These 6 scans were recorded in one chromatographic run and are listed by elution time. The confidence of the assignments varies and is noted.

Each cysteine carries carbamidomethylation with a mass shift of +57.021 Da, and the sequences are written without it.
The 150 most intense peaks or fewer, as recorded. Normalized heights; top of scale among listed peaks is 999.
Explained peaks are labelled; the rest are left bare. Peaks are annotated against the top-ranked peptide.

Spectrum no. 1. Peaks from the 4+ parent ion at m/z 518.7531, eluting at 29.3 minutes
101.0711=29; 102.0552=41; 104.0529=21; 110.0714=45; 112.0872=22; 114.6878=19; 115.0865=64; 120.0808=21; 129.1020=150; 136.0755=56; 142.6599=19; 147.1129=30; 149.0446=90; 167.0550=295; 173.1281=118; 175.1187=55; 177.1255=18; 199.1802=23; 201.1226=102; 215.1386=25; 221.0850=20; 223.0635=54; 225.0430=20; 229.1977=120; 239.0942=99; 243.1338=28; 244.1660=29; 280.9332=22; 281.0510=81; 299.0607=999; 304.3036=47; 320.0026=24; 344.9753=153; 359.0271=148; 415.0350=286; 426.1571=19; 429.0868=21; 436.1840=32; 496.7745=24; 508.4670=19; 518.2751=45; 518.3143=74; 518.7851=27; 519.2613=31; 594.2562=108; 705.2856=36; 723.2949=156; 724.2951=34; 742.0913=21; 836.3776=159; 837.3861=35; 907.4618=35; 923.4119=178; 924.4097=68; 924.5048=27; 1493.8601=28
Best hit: unidentified

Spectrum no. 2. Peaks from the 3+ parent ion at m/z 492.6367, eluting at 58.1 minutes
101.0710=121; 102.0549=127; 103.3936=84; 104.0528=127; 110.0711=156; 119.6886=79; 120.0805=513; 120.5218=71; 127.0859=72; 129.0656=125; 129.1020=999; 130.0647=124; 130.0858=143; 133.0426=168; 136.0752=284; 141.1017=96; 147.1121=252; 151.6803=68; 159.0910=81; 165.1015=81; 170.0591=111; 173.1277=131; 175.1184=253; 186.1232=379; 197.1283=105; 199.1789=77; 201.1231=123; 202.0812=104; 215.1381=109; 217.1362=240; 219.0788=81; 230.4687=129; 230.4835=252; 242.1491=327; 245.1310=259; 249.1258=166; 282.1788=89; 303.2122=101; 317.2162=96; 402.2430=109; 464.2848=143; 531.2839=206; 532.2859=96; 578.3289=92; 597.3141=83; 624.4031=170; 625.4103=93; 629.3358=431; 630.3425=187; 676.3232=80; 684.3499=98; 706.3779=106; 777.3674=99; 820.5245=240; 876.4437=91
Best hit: not identified

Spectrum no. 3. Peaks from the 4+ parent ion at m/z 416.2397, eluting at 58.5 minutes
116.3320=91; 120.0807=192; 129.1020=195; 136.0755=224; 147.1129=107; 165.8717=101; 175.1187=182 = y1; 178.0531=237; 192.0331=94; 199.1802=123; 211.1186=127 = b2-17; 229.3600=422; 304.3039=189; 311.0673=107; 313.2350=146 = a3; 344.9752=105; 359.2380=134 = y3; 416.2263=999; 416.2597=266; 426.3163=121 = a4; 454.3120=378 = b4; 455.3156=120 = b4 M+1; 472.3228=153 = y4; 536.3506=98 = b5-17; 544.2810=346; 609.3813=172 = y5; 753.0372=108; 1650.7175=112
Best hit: ARLLVGNDDVHIIAR
Match confidence: 90%
Alternatives: none found

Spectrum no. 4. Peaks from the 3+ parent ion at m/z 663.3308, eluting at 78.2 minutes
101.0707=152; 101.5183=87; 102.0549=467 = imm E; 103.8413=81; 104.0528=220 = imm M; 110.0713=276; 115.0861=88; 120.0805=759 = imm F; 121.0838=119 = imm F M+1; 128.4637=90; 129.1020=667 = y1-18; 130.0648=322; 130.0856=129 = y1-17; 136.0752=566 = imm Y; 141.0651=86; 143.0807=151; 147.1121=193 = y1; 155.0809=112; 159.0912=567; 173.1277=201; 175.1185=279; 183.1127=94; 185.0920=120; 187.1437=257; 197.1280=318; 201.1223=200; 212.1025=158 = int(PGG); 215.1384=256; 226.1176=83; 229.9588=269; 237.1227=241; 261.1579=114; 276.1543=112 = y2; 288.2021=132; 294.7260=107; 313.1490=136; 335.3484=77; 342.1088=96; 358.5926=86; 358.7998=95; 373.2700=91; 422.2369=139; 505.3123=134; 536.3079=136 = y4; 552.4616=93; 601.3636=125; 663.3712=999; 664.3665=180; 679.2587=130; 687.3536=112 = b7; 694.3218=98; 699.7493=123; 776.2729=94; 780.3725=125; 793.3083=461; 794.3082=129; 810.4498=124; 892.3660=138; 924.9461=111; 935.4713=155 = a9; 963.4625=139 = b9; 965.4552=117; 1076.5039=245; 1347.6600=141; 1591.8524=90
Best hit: YVRPGGGFEPNFMLFEK
Match confidence: 80%
Alternatives: none found

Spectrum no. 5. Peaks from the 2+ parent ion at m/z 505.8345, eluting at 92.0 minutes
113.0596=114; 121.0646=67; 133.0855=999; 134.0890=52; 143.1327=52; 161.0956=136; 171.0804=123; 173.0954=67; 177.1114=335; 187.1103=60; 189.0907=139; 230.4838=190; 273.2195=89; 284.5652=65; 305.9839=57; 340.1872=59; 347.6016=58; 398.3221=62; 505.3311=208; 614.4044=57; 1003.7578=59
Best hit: unknown

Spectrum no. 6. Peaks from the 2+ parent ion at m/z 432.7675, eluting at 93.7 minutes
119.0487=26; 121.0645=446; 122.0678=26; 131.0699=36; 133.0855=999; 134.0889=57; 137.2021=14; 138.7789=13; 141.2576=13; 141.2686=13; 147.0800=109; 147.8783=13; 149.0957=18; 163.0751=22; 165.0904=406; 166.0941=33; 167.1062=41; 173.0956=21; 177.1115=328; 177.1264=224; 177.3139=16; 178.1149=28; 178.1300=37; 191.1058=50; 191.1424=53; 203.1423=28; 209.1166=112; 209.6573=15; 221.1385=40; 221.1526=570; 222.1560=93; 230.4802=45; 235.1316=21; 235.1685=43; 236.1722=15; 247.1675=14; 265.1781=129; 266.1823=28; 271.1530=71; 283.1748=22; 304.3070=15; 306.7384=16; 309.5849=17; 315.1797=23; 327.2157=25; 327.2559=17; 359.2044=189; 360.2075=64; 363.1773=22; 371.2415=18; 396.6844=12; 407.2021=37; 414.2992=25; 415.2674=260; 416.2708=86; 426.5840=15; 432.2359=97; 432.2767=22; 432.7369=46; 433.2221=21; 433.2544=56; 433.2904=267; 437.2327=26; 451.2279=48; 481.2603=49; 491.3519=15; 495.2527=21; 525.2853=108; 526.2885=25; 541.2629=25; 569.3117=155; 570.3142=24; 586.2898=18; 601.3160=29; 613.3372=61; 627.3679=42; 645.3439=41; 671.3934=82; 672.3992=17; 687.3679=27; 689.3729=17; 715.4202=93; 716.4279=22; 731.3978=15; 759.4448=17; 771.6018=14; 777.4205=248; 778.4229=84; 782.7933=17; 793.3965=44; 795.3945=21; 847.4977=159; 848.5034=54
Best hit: no reliable match

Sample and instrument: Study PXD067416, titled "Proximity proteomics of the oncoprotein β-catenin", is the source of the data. Sample from Homo sapiens. The sample: strain: HEK293T; material: cells, streptavidin pull-down of biotinylated proteins; treatment: biotin; dose: 500 µM biotin; time: 3 h biotin labelling; medium: DMEM with 10% fetal bovine serum. Peptides were produced with trypsin as the protease. Acquisition: HCD on LTQ Orbitrap Velos.